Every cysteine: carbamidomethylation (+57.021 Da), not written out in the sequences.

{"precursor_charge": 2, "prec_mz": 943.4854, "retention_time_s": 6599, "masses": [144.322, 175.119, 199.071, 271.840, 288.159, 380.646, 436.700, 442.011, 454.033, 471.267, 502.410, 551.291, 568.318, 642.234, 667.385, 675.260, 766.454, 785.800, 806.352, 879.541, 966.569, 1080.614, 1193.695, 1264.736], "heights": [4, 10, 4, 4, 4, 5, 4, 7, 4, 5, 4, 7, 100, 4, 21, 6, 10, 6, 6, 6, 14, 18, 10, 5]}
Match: EFSEEALNSLVVPPAQR
P(correct): 0.99
Error: -1.0 ppm
Intensity explained: 82%
Bonds covered: 10 of 16
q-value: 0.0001
Protein's organism: Sparus aurata
Neutral mass: 1884.956 Da
Order taken from the database: E1-E5, P14-Q16
Labelled peaks: 568.318 -> y5 | 667.385 -> y6 | 1080.614 -> y10 | 966.569 -> y9 | 175.119 -> y1 | 766.454 -> y7 | 1193.695 -> y11 | 551.291 -> y5-NH3 | 879.541 -> y8 | 806.352 -> b7 | 675.260 -> b6-H2O | 471.267 -> y4 | 1264.736 -> y12

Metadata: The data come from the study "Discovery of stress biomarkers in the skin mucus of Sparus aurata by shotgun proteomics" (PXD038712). Taxonomy: Sparus aurata. Sample conditions: material: skin mucus; treatment: hypoxia. For digestion, trypsin was used. The data come from Q Exactive.